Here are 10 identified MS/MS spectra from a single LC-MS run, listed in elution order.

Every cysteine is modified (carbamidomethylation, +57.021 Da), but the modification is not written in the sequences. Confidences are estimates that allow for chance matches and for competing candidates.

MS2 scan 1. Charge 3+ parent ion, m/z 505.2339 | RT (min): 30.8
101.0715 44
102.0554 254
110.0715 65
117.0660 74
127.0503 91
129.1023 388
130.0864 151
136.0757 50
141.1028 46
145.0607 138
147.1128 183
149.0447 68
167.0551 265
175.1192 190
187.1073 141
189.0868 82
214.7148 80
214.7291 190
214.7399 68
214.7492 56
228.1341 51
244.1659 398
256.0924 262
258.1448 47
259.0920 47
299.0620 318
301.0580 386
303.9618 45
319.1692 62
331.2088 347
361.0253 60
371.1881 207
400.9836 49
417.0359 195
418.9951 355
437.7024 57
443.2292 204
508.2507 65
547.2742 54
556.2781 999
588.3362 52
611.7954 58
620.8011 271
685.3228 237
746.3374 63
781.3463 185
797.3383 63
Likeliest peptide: GSEEPEGREPDGVR
Reliability: 90%
Other contenders: n/a
Fragment matches: 102.0554 immonium E | 117.0660 a2 | 127.0503 b2-H2O | 145.0607 b2 | 175.1192 y1 | 256.0924 b3-H2O | 331.2088 y3 | 443.2292 y8^2+ | 547.2742 y10-H2O^2+ | 556.2781 y10^2+ | 611.7954 y11-H2O^2+ | 620.8011 y11^2+ | 685.3228 y12^2+

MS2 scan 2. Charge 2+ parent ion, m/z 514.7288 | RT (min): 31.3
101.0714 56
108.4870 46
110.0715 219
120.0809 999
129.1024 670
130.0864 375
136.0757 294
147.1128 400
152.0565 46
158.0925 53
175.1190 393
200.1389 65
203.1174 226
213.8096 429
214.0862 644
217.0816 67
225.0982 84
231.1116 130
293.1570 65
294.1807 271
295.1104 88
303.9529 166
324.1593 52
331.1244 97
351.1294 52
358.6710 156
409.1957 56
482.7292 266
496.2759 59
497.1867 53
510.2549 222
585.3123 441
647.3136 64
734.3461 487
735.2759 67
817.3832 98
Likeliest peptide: FM(ox)SHSEFK
Reliability: 99%
Other contenders: n/a
Fragment matches: 110.0715 immonium H | 120.0809 immonium F | 129.1024 y1-H2O | 130.0864 y1-NH3 | 147.1128 y1 | 217.0816 int SE | 225.0982 int SH | 231.1116 b2-CH4SO | 294.1807 y2 | 295.1104 b2 | 324.1593 y5^2+ | 358.6710 y6-H2O^2+ | 482.7292 p-CH4SO^2+ | 510.2549 y4 | 647.3136 y5 | 734.3461 y6 | 735.2759 b6 | 817.3832 y7-CH4SO

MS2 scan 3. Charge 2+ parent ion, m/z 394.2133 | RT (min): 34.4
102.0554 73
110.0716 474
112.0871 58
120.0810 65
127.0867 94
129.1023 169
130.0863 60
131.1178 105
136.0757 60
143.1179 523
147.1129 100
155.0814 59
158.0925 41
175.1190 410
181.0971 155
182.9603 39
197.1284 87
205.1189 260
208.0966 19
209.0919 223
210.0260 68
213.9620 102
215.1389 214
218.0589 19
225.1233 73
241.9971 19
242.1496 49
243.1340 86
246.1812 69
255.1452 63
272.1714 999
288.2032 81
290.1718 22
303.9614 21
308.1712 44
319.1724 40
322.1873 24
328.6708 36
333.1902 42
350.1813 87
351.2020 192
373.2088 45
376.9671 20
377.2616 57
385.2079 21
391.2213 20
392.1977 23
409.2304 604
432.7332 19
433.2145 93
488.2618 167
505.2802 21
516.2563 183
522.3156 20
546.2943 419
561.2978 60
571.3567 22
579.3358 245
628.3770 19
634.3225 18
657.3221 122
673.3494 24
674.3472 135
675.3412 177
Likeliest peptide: (pyro)-QPGIHPR
Reliability: 99%
Other contenders: n/a
Fragment matches: 110.0716 immonium H | 112.0871 immonium R-NH3 | 127.0867 int PG-CO | 155.0814 int PG | 158.0925 y1-NH3 | 175.1190 y1 | 181.0971 a2 | 209.0919 b2 | 255.1452 y2-NH3 | 272.1714 y2 | 290.1718 y5^2+ | 308.1712 int GIH | 385.2079 p-H2O^2+ | 391.2213 y3-H2O | 409.2304 y3 | 488.2618 a5 | 516.2563 b5 | 522.3156 y4 | 579.3358 y5

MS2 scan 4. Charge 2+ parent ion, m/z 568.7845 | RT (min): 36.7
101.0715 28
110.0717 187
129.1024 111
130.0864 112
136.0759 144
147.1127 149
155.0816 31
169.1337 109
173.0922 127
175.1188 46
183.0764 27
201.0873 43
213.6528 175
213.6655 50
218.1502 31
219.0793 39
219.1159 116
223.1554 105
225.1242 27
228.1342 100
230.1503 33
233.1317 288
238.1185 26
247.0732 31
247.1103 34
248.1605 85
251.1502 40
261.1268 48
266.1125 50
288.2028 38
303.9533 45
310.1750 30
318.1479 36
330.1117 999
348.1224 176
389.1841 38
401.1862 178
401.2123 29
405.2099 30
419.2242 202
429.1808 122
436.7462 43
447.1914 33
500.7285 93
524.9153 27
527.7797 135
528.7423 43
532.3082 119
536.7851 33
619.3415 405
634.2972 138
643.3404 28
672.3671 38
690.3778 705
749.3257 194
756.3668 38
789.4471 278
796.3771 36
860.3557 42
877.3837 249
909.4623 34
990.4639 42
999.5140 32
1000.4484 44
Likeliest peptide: EAM(ox)VASLGNTK
Reliability: 99%
Other contenders: n/a
Fragment matches: 129.1024 y1-H2O | 130.0864 y1-NH3 | 147.1127 y1 | 173.0922 a2 | 183.0764 b2-H2O | 201.0873 b2 | 219.0793 int AM(ox) | 219.1159 int M(ox)V-CO | 230.1503 y2-H2O | 247.1103 int M(ox)V | 248.1605 y2 | 310.1750 y6^2+ | 318.1479 int AM(ox)V | 330.1117 b3-H2O | 348.1224 b3 | 401.2123 y4-H2O | 419.2242 y4 | 429.1808 b4-H2O | 447.1914 b4 | 532.3082 y5 | 536.7851 p-CH4SO^2+ | 619.3415 y6 | 672.3671 y7-H2O | 690.3778 y7 | 789.4471 y8 | 990.4639 b10
Another precursor seems to contribute: M(ox)LQDGCELR (2+), giving 175.1188 y1 | 261.1268 b2 | 288.2028 y2 | 389.1841 b3 | 634.2972 y5 | 749.3257 y6 | 877.3837 y7

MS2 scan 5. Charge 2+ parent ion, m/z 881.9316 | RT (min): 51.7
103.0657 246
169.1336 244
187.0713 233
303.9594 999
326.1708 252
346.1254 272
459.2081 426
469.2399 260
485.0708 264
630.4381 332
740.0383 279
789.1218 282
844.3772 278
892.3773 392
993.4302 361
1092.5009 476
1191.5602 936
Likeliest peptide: LSEEIVVTPNQDSGM(ox)K
Reliability: 90%
Other contenders: n/a
Fragment matches: 346.1254 int SEE | 459.2081 b4 | 892.3773 y8 | 993.4302 y9 | 1092.5009 y10 | 1191.5602 y11

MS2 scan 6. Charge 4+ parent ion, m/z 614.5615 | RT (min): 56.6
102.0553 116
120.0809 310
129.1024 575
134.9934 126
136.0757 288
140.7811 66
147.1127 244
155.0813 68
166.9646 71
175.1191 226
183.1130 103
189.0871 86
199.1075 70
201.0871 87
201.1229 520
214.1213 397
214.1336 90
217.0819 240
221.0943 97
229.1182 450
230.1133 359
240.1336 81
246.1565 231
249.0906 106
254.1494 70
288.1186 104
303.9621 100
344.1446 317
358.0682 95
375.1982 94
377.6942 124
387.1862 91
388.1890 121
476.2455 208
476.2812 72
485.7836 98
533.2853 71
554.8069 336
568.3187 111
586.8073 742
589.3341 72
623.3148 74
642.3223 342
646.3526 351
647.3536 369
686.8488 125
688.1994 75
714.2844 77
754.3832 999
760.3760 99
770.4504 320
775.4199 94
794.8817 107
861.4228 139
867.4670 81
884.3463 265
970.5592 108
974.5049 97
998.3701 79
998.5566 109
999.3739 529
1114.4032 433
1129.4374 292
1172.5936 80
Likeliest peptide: GRPVSAADLSEAEPTLTHM(ox)SITR
Reliability: 99%
Other contenders: n/a
Fragment matches: 102.0553 immonium E | 175.1191 y1 | 214.1336 b2 | 230.1133 int SAA | 288.1186 int SEA | 377.6942 b8^2+ | 387.1862 int ADLS | 476.2812 y4 | 554.8069 y10-CH4SO^2+ | 568.3187 b6 | 586.8073 y10^2+ | 623.3148 y5 | 642.3223 b13^2+ | 686.8488 y12^2+ | 754.3832 b8 | 760.3760 y6 | 794.8817 y14^2+ | 861.4228 y7 | 867.4670 b9 | 974.5049 y8 | 1172.5936 y10

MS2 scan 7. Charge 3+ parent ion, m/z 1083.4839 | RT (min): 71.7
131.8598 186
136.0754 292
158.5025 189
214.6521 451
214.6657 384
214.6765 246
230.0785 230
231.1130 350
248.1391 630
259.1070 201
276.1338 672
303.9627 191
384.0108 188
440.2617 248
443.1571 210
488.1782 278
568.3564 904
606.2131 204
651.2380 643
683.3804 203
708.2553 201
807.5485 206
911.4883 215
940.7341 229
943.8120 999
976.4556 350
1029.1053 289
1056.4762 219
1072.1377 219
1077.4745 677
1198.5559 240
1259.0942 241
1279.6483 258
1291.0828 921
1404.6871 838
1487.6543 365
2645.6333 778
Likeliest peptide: QFDNYGEEFTM(ox)HDTIGCYLDIDKGHVK
Reliability: 90%
Other contenders: n/a
Fragment matches: 136.0754 immonium Y | 248.1391 a2 | 259.1070 b2-NH3 | 276.1338 b2 | 440.2617 y4 | 488.1782 b4-NH3 | 568.3564 y5 | 651.2380 b5-NH3 | 683.3804 y6 | 708.2553 b6-NH3 | 911.4883 y8 | 1077.4745 p-H2O^3+ | 1291.0828 y22^2+ | 1404.6871 y12

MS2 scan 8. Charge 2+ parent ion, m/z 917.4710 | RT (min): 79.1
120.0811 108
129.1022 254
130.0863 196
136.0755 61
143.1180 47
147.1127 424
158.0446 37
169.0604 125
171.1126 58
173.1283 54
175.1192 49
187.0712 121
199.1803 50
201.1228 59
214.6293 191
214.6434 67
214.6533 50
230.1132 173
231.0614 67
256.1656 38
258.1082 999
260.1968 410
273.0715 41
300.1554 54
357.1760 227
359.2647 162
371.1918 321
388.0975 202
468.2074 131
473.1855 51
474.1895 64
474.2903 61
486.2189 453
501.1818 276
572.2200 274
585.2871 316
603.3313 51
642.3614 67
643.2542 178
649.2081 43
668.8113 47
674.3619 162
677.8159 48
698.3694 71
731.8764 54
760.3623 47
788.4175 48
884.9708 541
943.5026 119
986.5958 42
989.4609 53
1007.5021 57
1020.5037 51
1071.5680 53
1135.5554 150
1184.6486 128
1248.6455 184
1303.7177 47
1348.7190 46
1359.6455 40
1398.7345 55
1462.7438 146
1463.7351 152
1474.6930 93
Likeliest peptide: EAGLDVSAPEKQVHPEK
Reliability: 85%
Other contenders: n/a
Fragment matches: 129.1022 y1-H2O | 130.0863 y1-NH3 | 147.1127 y1 | 230.1132 a3 | 258.1082 b3 | 357.1760 int AGLD | 371.1918 b4 | 468.2074 b5-H2O | 486.2189 b5 | 585.2871 b6 | 1348.7190 y12 | 1463.7351 y13

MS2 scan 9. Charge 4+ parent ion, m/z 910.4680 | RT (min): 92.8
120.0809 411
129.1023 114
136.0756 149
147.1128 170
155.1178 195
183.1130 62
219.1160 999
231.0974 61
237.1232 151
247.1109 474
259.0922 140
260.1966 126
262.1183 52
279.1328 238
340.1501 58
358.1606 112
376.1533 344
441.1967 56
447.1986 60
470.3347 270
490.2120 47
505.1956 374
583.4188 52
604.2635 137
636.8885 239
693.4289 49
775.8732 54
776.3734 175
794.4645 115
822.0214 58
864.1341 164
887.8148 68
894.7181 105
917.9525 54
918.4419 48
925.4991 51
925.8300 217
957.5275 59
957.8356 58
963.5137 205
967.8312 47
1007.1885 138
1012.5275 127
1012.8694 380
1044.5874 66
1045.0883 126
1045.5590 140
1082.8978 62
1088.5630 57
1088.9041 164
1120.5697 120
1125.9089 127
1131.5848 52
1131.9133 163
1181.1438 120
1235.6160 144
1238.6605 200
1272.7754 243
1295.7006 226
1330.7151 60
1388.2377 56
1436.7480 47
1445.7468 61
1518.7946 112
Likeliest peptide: M(ox)VEEVFNNAIDCLSDEDKKLPQVEHVLPLLK
Reliability: 99%
Other contenders: n/a
Fragment matches: 120.0809 immonium F | 129.1023 y1-H2O | 147.1128 y1 | 183.1130 b2-CH4SO | 219.1160 a2 | 231.0974 int EE-CO | 247.1109 b2 | 259.0922 int EE | 260.1966 y2 | 262.1183 int FN | 340.1501 int VEE-H2O | 358.1606 int VEE | 376.1533 b3 | 441.1967 b4-CH4SO | 447.1986 int FNNA | 470.3347 y4 | 505.1956 b4 | 583.4188 y5 | 604.2635 b5 | 636.8885 y11^2+ | 693.4289 y12^2+ | 925.4991 y24^3+ | 963.5137 y25^3+ | 1012.5275 y26^3+ | 1012.8694 y26^3+ iso1 | 1044.5874 y18^2+ | 1045.0883 y18^2+ iso1 | 1045.5590 y27^3+ | 1088.5630 y28^3+ | 1088.9041 y28^3+ iso1 | 1131.5848 y29^3+ | 1131.9133 y29^3+ iso1 | 1181.1438 y20^2+ | 1238.6605 y21^2+ | 1272.7754 y11 | 1330.7151 y23^2+

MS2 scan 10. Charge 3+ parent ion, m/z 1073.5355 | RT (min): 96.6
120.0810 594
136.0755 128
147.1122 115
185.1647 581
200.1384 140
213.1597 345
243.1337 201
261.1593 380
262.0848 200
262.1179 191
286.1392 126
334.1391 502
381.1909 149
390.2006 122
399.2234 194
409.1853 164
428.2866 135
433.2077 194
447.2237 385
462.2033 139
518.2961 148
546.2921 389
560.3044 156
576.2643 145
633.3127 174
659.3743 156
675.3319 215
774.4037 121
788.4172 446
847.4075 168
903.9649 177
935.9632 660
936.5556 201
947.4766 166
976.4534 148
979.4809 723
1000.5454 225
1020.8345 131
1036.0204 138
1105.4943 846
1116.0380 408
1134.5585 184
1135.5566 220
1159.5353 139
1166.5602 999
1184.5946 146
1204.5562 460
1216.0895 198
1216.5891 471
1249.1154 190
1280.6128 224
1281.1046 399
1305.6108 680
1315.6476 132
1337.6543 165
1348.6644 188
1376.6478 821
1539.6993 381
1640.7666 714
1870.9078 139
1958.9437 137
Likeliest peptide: LVGEFLEVTCISPTFICDHPQIM(ox)SPLAK
Reliability: 90%
Other contenders: n/a
Fragment matches: 120.0810 immonium F | 147.1122 y1 | 185.1647 a2 | 200.1384 y2-H2O | 213.1597 b2 | 286.1392 int VGE | 334.1391 int GEF | 390.2006 int EFL | 399.2234 b4 | 428.2866 y4 | 433.2077 int VGEF | 447.2237 int GEFL | 462.2033 int TCIS | 518.2961 a5 | 546.2921 b5 | 560.3044 y10-H2O^2+ | 659.3743 b6 | 788.4172 b7 | 903.9649 y16-CH4SO^2+ | 935.9632 y16^2+ | 936.5556 y9-CH4SO | 947.4766 y17-CH4SO^2+ | 979.4809 y17^2+ | 1000.5454 y9 | 1036.0204 y18^2+ | 1116.0380 y19^2+ | 1134.5585 y20-CH4SO^2+ | 1166.5602 y20^2+ | 1216.0895 y21^2+ | 1216.5891 y21^2+ iso1 | 1280.6128 y22^2+ | 1281.1046 y22^2+ iso1 | 1348.6644 y12-CH4SO | 1870.9078 y16

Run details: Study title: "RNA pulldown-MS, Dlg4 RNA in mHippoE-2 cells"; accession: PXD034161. Organism: Mus musculus. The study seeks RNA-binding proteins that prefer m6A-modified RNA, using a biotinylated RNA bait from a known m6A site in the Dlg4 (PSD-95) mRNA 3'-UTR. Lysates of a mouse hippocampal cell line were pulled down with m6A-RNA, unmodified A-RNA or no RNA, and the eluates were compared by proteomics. Experimental condition: strain: mHippoE-2; material: hippocampal cell line lysate; extract: RNA pulldown, streptavidin-agarose, biotin elution. Proteins were subjected to digestion with trypsin. Instrument for these spectra: Q Exactive HF.